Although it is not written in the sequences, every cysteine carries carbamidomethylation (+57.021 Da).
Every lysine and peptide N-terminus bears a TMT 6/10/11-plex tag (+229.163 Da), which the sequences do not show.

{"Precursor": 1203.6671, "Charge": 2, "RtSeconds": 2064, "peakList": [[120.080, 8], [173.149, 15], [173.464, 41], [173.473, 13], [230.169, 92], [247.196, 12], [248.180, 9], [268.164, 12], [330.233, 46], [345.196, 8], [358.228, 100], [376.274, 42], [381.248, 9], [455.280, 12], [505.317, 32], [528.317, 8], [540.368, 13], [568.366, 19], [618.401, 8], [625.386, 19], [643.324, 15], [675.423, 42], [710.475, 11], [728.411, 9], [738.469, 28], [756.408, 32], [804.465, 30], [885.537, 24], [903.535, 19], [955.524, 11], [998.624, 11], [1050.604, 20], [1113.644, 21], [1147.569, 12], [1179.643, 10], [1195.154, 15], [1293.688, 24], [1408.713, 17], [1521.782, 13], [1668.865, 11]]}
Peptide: QPIGLFIN[Deamidated]NEFVEGIEK, secure
Modifications: deamidation on N8
Chemical formula: C106[13C]8H178N22[15N]2O32
Calculated monoisotopic mass: 2405.3248 Da
Error: -2.1 ppm
Explained intensity: 79%
Cleavages seen: 16 of 16
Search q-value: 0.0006
Source protein: aldehyde dehydrogenase (NAD(+)) (CTHT_0006570, G0RYG1)
Location: 111-127
Neutral mass: 2405.320 Da
Stretches of unproven order: none
Interpreted peaks: b_1 (358.23), cleaved tag (230.17), a_1 (330.23), y_4 (675.42), y_1 (376.27), y_2 (505.32), y_5 (804.47), b_5 (738.47), y_9 (1293.69), b_6 (885.54), b_8 (1113.64), y_7 (1050.60), b_4 (625.39), y_6 (903.54), b_3 (568.37), y_10 (1408.71), p-17^2 (1195.15), a_3 (540.37), b_2 (455.28), int(PIG) (268.16), a_5 (710.48), y_12 (1668.87), b_7 (998.62), y_8 (1179.64), int(PIGL) (381.25), int(PIGLF) (528.32), y_3 (618.40), immonium F (120.08)

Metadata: In terms of species, the sample is from Thermochaetoides thermophila. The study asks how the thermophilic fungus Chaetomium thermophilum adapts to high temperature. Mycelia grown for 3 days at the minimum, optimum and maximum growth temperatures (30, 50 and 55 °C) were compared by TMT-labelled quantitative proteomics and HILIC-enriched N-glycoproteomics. Sample details: strain: CGMCC 3.17990; material: mycelium; medium: CCM medium; time: 3 days growth; temperature: 30, 50 and 55 °C mixed in one TMT set; fraction: 16. The peptides result from digestion with trypsin. Fragment spectra were generated by HCD and measured on Q Exactive Plus.